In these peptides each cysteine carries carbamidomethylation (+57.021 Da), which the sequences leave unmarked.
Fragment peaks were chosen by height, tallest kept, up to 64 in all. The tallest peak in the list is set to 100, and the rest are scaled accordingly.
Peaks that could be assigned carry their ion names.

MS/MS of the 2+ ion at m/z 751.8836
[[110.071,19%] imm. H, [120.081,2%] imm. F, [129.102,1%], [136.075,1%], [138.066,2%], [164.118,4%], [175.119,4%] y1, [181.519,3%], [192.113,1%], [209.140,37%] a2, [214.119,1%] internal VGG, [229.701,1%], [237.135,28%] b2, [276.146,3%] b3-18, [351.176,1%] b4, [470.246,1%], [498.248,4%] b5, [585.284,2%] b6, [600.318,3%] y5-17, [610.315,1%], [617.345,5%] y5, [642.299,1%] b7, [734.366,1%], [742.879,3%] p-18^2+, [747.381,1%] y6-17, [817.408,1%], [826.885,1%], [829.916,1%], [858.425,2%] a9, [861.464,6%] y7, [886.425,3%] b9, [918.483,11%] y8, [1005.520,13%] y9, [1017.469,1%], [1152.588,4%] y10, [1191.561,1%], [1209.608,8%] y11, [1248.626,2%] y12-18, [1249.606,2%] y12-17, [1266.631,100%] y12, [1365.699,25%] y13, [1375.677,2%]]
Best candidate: HVGGFSGPFPMTLR (firm)
Chemical formula: C69H103N19O17S
Mass error: +1.8 ppm
Explained intensity: 92%
Protein: Dense granule protein GRA12 (GRA12, S8GHD8)
Species: Toxoplasma gondii
Order not shown by the fragments: P8-F9, P10-L13

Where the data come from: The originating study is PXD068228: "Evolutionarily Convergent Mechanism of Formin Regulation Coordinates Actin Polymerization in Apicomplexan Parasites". Taxonomy: Toxoplasma gondii ME49. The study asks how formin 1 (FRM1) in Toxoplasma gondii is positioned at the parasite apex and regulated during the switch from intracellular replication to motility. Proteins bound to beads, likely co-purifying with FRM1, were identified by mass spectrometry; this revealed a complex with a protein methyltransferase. The sample: strain: ME49; extract: in-gel tryptic digest. Proteins were cut into peptides with trypsin. MS instrument: Orbitrap Eclipse.